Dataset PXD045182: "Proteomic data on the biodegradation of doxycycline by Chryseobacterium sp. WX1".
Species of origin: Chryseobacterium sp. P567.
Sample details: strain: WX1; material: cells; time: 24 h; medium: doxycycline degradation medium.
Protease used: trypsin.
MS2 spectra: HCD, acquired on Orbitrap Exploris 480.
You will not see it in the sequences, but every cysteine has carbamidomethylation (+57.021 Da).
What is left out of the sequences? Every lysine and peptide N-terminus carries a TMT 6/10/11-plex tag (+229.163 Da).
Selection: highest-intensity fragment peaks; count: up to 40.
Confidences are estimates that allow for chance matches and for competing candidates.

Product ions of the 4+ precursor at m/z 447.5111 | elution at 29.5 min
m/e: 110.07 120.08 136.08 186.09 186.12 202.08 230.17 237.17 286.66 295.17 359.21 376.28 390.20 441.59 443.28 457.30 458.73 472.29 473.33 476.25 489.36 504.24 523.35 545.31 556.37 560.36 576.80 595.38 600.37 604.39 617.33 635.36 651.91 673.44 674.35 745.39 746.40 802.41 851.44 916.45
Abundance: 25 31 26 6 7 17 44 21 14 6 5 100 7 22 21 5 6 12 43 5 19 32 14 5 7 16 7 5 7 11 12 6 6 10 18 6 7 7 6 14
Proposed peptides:
  CNIGQNVVISPK, 99%
PTMs: only the fixed ones | Formula: C72[13C]8H137N19[15N]2O22S | Cleavages seen: 10 of 11 | Precursor neutral mass: 1786.015 Da
Peak assignments: y1+ 376.28 | cleaved tag 230.17 | y2+ 473.33 | b2+ 504.24 | y2++ 237.17 | b4+ 674.35 | y3+ 560.36 | b6+ 916.45 | b3+ 617.33 | y4+ 673.44 | b1+ 390.20 | b5+ 802.41 | int(GQ) 186.09 | a2+ 476.25